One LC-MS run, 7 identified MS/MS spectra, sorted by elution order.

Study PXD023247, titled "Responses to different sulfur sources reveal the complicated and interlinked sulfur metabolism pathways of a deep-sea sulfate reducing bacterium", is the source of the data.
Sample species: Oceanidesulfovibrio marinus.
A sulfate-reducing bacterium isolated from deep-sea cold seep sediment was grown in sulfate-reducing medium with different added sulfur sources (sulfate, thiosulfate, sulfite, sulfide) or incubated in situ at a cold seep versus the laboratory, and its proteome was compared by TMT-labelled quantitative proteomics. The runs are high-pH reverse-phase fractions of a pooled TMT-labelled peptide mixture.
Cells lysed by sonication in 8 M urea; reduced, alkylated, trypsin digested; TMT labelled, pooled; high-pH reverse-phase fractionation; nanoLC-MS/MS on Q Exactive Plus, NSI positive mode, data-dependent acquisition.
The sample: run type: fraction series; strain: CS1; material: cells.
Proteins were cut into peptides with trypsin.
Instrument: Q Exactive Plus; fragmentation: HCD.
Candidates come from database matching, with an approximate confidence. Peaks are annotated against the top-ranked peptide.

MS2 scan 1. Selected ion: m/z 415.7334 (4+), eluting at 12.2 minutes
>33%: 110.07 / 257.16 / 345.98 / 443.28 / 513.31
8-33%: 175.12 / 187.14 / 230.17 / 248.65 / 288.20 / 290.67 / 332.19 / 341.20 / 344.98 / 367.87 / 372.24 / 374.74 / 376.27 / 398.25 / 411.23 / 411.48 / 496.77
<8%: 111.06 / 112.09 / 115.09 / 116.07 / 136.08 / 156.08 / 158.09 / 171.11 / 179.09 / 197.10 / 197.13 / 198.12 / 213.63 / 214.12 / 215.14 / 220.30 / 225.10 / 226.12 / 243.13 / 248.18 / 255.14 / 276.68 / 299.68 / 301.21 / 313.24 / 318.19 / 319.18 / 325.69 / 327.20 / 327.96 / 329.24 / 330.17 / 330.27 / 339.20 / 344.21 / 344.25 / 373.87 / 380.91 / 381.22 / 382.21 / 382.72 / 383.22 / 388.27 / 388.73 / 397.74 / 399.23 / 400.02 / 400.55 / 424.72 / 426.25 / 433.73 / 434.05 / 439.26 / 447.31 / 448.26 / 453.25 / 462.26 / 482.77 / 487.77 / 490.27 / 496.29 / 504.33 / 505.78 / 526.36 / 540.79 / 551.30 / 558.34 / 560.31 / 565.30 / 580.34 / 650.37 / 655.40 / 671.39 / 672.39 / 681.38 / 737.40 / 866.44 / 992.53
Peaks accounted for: y1 +R at 175.12 | y2 +I at 288.20 | y4 +PQ at 513.31 | y4++ at 257.16 | y5 +H at 650.37 | y5++ at 325.69 | y6 +S at 737.40 | y7 +E at 866.44 | y7++ at 433.73 | y8++ +L at 490.27 | y9++ +T at 540.79 | b1 +(+229.16)-A at 301.21 | b2 +A at 372.24 | b3 +A at 443.28 | b4 +H at 580.34 | b4++ at 290.67 | b5 +T at 681.38 | b5++ at 341.20 | b6++ +L at 397.74 | b7++ +E at 462.26 | b8++ +S at 505.78 | y1-NH3 at 158.09 | y3-H2O at 398.25 | y3-NH3 at 399.23 | y4-NH3 at 496.29 | y4-NH3++ at 248.65 | y7-H2O++ at 424.72 | b5-H2O++ at 332.19 | b6-H2O++ at 388.73 | b7-H2O++ at 453.25 | b8-H2O at 992.53 | b8-H2O++ at 496.77 | b9-H2O++ at 565.30 | a2 at 344.25 | parent-H2O++++ at 411.23 | internal TL-CO at 187.14 | internal SH-CO at 197.10 | internal TL-H2O at 197.13 | internal PQ-CO at 198.12 | internal TL at 215.14 | internal SH at 225.10 | internal PQ at 226.12 | internal LE at 243.13 | internal LES at 330.17 | internal PQI at 339.20 | H immonium at 110.07 | R-NH3 immonium at 112.09 | tag ion at 230.17 | parent-H2O++++ iso1 at 411.48
Candidate: (+229.16)-AAAHTLESHPQIR (near certain)
Precursor mass error: -0.6 ppm | Backbone bonds with an ion: 11 of 12

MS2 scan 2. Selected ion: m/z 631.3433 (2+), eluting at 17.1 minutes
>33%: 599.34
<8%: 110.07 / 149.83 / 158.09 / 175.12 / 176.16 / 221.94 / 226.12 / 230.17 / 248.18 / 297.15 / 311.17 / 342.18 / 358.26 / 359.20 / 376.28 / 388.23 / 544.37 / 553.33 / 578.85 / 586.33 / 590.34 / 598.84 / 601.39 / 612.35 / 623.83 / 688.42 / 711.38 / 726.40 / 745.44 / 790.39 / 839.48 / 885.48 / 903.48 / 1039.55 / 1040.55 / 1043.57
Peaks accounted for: y1 +R at 175.12 | y3 +PS at 359.20 | y5 +NI at 586.33 | y8 +VAE at 885.48 | b5 at 790.39 | b6 +I at 903.48 | y1-NH3 at 158.09 | y3-NH3 at 342.18 | b4-CH4SO at 612.35 | b5-CH4SO at 726.40 | b6-CH4SO at 839.48 | parent-CH4SO++ at 599.34 | tag ion at 230.17
Candidate: (+229.16)-M(+15.99)VAENIPSR (very likely)
Precursor mass error: +1.7 ppm | Backbone bonds with an ion: 5 of 8

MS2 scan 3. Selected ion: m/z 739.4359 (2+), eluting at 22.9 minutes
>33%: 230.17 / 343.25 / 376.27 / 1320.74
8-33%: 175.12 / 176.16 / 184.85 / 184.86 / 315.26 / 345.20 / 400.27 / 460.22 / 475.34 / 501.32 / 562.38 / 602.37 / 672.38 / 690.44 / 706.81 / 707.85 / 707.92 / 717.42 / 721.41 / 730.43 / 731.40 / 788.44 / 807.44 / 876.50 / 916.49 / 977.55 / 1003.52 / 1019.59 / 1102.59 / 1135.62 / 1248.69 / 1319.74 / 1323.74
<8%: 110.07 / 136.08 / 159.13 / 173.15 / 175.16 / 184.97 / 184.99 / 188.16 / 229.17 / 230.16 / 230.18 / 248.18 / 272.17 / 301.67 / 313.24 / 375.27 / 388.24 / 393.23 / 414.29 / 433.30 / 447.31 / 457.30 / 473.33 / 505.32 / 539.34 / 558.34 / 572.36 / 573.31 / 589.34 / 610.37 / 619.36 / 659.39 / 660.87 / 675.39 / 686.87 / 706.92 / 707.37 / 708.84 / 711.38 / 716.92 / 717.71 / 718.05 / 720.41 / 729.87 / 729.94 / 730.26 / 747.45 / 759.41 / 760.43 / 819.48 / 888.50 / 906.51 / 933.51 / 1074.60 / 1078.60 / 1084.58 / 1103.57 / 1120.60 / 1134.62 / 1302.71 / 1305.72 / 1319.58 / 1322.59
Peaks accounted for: y1 +K(+229.16) at 376.27 | y2 +V at 475.34 | y3 +S at 562.38 | y4 +Q at 690.44 | y5 +E at 819.48 | y6 +G at 876.50 | y7 +T at 977.55 | y8 +T at 1078.60 | y9 +G at 1135.62 | b1 +(+229.16)-L at 343.25 | b2 +G at 400.27 | b3 +T at 501.32 | b4 +T at 602.37 | b5 +G at 659.39 | b6 +E at 788.44 | b7 +Q at 916.49 | b8 +S at 1003.52 | b9 +V at 1102.59 | b9-H2O at 1084.58 | a1 at 315.26 | a3 at 473.33 | a6 at 760.43 | a7 at 888.50 | a9 at 1074.60 | parent-H2O++ at 730.43 | tag ion at 230.17
Candidate: (+229.16)-LGTTGEQSVK(+229.16) (near certain)
Precursor mass error: +1.3 ppm | Backbone bonds with an ion: 9 of 9

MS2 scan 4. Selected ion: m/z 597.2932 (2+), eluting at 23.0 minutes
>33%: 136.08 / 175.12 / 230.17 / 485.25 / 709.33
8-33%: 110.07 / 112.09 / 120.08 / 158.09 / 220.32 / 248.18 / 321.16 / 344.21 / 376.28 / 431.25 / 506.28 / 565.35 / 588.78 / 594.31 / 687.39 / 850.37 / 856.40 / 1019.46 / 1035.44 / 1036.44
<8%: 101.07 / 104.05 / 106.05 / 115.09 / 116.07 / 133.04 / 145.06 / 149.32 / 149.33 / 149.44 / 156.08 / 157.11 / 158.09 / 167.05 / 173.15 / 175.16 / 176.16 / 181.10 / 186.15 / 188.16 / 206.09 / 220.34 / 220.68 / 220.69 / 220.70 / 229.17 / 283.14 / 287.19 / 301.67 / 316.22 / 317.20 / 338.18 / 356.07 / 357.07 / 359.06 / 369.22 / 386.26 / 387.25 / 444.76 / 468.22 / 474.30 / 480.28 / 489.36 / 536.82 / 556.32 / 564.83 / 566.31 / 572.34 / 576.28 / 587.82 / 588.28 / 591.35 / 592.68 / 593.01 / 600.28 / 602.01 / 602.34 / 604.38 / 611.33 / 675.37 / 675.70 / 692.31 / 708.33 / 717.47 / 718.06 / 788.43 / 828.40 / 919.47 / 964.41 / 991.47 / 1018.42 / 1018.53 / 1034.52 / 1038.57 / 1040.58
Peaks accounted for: y1 +R at 175.12 | y2 +Y at 338.18 | y3 +F at 485.25 | y4 +D at 600.28 | y6 +SY at 850.37 | b1 +(+229.16)-N at 344.21 | b2 +S at 431.25 | b3 +Y at 594.31 | b4 +D at 709.33 | b5 +F at 856.40 | b6 +Y at 1019.46 | y1-H2O at 157.11 | y1-NH3 at 158.09 | y2-NH3 at 321.16 | y3-NH3 at 468.22 | b4-NH3 at 692.31 | a1 at 316.22 | a3 at 566.31 | a6 at 991.47 | parent-H2O++ at 588.28 | parent-NH3++ at 588.78 | R-NH3 immonium at 112.09 | F immonium at 120.08 | Y immonium at 136.08 | tag ion at 230.17
Candidate: (+229.16)-NSYDFYR (near certain)
Precursor mass error: +0.2 ppm | Backbone bonds with an ion: 6 of 6

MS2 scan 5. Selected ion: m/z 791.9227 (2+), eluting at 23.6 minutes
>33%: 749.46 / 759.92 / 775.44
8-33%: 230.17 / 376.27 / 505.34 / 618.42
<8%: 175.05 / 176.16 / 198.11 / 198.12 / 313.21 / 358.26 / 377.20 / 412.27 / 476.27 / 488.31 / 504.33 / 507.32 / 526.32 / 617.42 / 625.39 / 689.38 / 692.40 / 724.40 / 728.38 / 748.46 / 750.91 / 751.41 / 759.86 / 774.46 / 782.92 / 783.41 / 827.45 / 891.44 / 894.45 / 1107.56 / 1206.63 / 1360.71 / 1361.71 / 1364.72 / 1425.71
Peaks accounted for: y1 +K(+229.16) at 376.27 | y2 +M at 507.32 | y4 +NA at 692.40 | y6 +SD at 894.45 | y8 +NV at 1107.56 | y9 +V at 1206.63 | b1 +(+229.16)-M(+15.99) at 377.20 | b2 +V at 476.27 | b4 +NV at 689.38 | b6 +SD at 891.44 | y1-H2O at 358.26 | b2-CH4SO at 412.27 | b3-CH4SO at 526.32 | b4-CH4SO at 625.39 | b6-CH4SO at 827.45 | parent-CH4SO++ at 759.92 | parent-H2O++ at 782.92 | parent-NH3++ at 783.41 | tag ion at 230.17
Candidate: (+229.16)-M(+15.99)VNVSDNAMK(+229.16) (very likely)
Precursor mass error: +3.0 ppm | Backbone bonds with an ion: 6 of 9

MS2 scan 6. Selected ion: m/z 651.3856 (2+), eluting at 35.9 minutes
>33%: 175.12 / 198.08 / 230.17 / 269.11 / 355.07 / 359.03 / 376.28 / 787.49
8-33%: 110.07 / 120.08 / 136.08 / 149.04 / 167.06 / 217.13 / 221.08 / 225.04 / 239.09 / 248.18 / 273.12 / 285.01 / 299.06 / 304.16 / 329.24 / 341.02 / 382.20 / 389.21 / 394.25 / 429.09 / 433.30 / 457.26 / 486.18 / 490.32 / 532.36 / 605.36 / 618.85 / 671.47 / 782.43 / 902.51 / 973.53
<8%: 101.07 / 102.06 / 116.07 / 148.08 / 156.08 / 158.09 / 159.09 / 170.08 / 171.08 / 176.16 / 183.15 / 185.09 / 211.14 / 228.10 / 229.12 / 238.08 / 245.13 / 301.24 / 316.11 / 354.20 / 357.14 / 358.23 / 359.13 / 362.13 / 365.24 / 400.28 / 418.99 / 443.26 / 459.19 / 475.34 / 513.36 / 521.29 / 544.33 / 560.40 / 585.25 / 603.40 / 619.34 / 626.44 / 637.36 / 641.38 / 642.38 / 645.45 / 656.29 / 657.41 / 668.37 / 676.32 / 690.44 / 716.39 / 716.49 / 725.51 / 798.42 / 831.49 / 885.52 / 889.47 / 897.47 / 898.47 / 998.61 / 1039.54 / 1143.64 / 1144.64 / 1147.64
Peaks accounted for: y1 +R at 175.12 | y2 +E at 304.16 | y6 at 676.32 | y9 +ALI at 973.53 | b1 +(+229.16)-V at 329.24 | b2 +A at 400.28 | b3 +L at 513.36 | b4 +I at 626.44 | b5 +V at 725.51 | b8 +GSE at 998.61 | y1-NH3 at 158.09 | a1 at 301.24 | parent-H2O++ at 642.38 | E immonium at 102.06 | tag ion at 230.17
Candidate: (+229.16)-VALIVGSEER (very likely)
Precursor mass error: +1.0 ppm | Backbone bonds with an ion: 7 of 9

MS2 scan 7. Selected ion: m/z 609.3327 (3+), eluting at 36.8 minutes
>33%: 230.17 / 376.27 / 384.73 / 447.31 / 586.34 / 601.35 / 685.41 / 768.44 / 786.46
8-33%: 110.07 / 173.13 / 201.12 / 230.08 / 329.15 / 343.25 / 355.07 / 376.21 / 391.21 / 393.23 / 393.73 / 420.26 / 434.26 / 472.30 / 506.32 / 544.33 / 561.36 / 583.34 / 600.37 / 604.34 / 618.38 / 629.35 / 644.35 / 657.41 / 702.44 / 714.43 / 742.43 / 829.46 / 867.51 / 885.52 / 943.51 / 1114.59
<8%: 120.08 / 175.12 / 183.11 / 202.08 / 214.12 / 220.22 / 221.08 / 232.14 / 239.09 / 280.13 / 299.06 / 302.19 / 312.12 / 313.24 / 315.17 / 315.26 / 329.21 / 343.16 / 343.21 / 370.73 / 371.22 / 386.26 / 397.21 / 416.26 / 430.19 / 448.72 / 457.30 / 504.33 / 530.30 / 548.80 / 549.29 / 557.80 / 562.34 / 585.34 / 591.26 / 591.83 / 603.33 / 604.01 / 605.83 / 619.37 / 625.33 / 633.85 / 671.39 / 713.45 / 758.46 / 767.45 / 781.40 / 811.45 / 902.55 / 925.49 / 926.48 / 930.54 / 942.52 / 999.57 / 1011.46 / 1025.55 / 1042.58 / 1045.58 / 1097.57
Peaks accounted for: y1 +R at 175.12 | y2 +G at 232.14 | y4 +AI at 416.26 | y5 +N at 530.30 | y6 +N at 644.35 | y7 +H at 781.40 | y7++ at 391.21 | y8++ +D at 448.72 | y9 +D at 1011.46 | b1 +(+229.16)-Y at 393.23 | b2 +L at 506.32 | b4 +PV at 702.44 | b6 +LD at 930.54 | b7 +D at 1045.58 | a6 at 902.55 | parent-H2O+++ at 603.33 | H immonium at 110.07 | tag ion at 230.17
Candidate: (+229.16)-YLPVLDDHNNAIGR (very likely)
Precursor mass error: +4.2 ppm | Backbone bonds with an ion: 11 of 13